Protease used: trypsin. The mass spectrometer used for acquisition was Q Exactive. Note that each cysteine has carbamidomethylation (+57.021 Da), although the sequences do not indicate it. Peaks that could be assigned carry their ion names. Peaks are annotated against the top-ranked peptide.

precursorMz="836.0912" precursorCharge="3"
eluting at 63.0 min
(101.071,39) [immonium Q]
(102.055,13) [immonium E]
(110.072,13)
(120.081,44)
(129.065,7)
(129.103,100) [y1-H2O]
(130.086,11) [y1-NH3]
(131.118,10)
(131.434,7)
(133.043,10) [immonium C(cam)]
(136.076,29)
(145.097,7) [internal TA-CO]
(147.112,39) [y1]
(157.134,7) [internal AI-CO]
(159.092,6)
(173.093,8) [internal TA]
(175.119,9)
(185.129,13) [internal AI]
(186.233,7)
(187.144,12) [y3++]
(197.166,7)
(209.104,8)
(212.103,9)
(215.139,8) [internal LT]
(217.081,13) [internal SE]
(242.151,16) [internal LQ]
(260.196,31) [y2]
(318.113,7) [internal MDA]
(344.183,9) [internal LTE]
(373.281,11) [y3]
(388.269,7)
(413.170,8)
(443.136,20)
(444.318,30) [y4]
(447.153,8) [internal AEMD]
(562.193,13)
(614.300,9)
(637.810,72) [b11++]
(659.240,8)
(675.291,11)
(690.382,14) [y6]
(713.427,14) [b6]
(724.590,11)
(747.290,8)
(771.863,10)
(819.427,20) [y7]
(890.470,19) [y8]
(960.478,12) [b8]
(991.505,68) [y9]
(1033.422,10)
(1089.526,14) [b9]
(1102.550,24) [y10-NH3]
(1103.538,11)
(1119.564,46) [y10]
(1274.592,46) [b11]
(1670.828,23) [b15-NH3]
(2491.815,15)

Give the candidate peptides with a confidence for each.
KLTELQCSENAIQTAEMDALLK
Posterior probability: 99%
Could also be: none

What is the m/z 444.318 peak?
Peak m/z 444.318 -> y4: the last 4 residues (ALLK), charge 1+.

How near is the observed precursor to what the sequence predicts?
Against the calculated m/z of 836.0891, the error is +2.5 ppm.

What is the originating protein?
Uncharacterized protein (FUT82_13820, A0A0B7GT47, Treponema phagedenis), residues 181 to 202.